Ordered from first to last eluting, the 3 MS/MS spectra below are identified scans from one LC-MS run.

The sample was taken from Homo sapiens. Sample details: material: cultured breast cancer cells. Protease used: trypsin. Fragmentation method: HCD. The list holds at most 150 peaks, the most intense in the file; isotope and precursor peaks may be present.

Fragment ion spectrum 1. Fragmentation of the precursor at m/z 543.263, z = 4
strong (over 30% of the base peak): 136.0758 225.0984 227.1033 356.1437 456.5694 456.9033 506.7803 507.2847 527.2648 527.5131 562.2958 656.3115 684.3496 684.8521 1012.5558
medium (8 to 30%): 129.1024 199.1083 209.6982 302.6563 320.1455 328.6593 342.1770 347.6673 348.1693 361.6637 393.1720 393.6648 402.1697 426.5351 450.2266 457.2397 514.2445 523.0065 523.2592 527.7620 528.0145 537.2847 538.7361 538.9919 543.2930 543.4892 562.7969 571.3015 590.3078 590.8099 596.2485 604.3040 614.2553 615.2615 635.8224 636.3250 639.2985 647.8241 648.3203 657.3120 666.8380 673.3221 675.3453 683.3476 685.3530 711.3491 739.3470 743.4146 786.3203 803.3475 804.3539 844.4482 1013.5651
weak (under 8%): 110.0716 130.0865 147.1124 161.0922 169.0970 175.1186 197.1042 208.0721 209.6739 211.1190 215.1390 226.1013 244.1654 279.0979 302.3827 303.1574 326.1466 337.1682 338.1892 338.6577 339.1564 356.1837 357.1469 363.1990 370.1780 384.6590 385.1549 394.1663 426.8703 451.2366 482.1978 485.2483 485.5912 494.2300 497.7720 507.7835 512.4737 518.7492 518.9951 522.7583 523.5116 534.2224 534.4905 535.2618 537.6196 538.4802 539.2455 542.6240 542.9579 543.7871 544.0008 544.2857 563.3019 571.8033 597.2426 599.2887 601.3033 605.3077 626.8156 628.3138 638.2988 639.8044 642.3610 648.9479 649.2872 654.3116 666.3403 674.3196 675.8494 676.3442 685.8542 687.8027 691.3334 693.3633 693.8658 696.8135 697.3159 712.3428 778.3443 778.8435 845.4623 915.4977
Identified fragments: 684.3496 is y14++; 656.3115 is b6; 684.8521 is y14++ M+1; 506.7803 is y11++; 527.5131 is parent-CH4SO++++ M+1; 356.1437 is internal PEE; 1012.5558 is y11; 456.5694 is y14+++; 527.2648 is parent-CH4SO++++; 562.2958 is y12-H2O++; 507.2847 is y11++ M+1; 456.9033 is y14+++ M+1; 803.3475 is b7; 571.3015 is y12++; 657.3120 is b6 M+1; 129.1024 is y1-H2O; 562.7969 is y12-H2O++ M+1; 1013.5651 is y11 M+1; 328.6593 is b6++; 685.3530 is y14++ M+2; 393.6648 is b7-NH3++; 393.1720 is b7-H2O++; 804.3539 is b7 M+1; 786.3203 is b7-NH3; 743.4146 is y8; 636.3250 is y13++ M+1; 527.7620 is parent-CH4SO++++ M+2; 675.3453 is y14-H2O++; 635.8224 is y13++; 528.0145 is parent-CH4SO++++ M+3; 457.2397 is y14+++ M+2; 739.3470 is b7-CH4SO; 320.1455 is b6-NH3++; 599.2887 is b5; 571.8033 is y12++ M+1; 485.2483 is b4; 507.7835 is y11++ M+2; 675.8494 is y14-H2O++ M+1; 357.1469 is internal PEE M+1; 626.8156 is y13-H2O++; 147.1124 is y1; 394.1663 is b7-NH3++ M+1; 685.8542 is y14++ M+3; 638.2988 is b6-H2O; 338.1892 is y11+++; 642.3610 is y7; 497.7720 is y11-H2O++; 563.3019 is y12-H2O++ M+2; 628.3138 is a6; 915.4977 is y10; 211.1190 is b2-NH3; 130.0865 is y1-NH3
Best hit: ARQENGM(+15.99)PEEPATTARGGPGK - confident
PTMs: oxidation on M7
Backbone bonds with an ion: 11 of 20

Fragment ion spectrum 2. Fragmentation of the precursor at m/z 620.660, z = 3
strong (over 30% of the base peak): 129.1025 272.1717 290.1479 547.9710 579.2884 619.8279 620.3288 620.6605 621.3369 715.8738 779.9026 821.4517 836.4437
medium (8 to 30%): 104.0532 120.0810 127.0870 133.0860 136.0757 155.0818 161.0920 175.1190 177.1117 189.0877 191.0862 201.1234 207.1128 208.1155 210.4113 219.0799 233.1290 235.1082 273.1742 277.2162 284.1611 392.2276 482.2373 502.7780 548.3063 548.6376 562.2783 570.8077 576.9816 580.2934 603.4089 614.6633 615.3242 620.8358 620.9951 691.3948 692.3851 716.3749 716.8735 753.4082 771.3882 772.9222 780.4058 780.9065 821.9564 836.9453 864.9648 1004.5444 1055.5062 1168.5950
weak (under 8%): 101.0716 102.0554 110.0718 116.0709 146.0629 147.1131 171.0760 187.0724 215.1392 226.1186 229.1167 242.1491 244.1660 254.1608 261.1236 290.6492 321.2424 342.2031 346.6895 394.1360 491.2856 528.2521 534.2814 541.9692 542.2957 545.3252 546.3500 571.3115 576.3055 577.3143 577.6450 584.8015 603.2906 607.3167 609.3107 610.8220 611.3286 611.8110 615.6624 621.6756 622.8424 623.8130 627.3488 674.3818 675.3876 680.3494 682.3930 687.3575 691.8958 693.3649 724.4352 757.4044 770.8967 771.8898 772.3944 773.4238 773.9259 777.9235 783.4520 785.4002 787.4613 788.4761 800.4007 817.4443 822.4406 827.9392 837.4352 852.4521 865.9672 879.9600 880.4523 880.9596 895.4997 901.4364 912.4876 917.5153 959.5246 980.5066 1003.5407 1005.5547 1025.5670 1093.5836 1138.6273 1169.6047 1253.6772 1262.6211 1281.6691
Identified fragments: 547.9710 is y13+++; 821.4517 is y13++; 129.1025 is y1-H2O; 620.6605 is parent+++; 548.3063 is y13+++ M+1; 548.6376 is y13+++ M+2; 691.3948 is y11++; 614.6633 is parent-H2O+++; 772.9222 is y12++; 576.9816 is y14+++; 821.9564 is y13++ M+1; 864.9648 is y14++; 191.0862 is a2; 620.9951 is parent+++ M+1; 219.0799 is b2; 136.0757 is imm(Y); 392.2276 is y6++; 104.0532 is imm(M); 577.3143 is y14+++ M+1; 627.3488 is y10++; 147.1131 is y1; 783.4520 is y6; 691.8958 is y11++ M+1; 102.0554 is imm(E); 110.0718 is imm(H); 773.4238 is y12++ M+1; 682.3930 is y5; 773.9259 is y12++ M+2; 577.6450 is y14+++ M+2; 1253.6772 is y10; 1025.5670 is y8; 912.4876 is y7
Best hit: MSPYKDILETHLREK - probable
PTMs: none
Backbone bonds with an ion: 10 of 14
Likely also present: TSLQGEREPGLLPYGSR/3 at m/z 620.66, with 175.1190 is y1; 189.0877 is b2; 482.2373 is y4; 579.2884 is y5; 772.3944 is b7; 901.4364 is b8; 959.5246 is y9; 1055.5062 is b10; 1168.5950 is b11

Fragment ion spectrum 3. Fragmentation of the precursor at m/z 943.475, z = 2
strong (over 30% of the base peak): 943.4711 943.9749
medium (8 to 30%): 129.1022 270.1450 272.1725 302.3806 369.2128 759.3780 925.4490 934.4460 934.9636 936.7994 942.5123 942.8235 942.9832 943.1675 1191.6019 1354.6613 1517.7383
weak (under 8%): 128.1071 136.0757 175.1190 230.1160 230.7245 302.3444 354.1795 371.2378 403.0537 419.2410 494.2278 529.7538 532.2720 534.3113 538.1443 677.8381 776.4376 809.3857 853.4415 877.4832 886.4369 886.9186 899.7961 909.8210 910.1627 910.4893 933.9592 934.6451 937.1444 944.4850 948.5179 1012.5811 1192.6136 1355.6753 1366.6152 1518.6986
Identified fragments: 943.4711 is parent++; 943.9749 is parent++ M+1; 270.1450 is b2; 272.1725 is y2; 369.2128 is b3; 934.9636 is parent-NH3++; 1354.6613 is y12; 1517.7383 is y13; 1191.6019 is y11; 759.3780 is y13++; 532.2720 is b4; 175.1190 is y1; 948.5179 is y9; 1355.6753 is y12 M+1; 677.8381 is y12++; 776.4376 is y7; 1192.6136 is y11 M+1; 877.4832 is y8; 809.3857 is b6; 944.4850 is parent++ M+2; 534.3113 is y4; 371.2378 is y3; 128.1071 is a1; 136.0757 is imm(Y)
Best hit: (+42.01)-INVYYNEATGGKYVPR - confident
PTMs: acetylation on the N-terminus
Backbone bonds with an ion: 12 of 15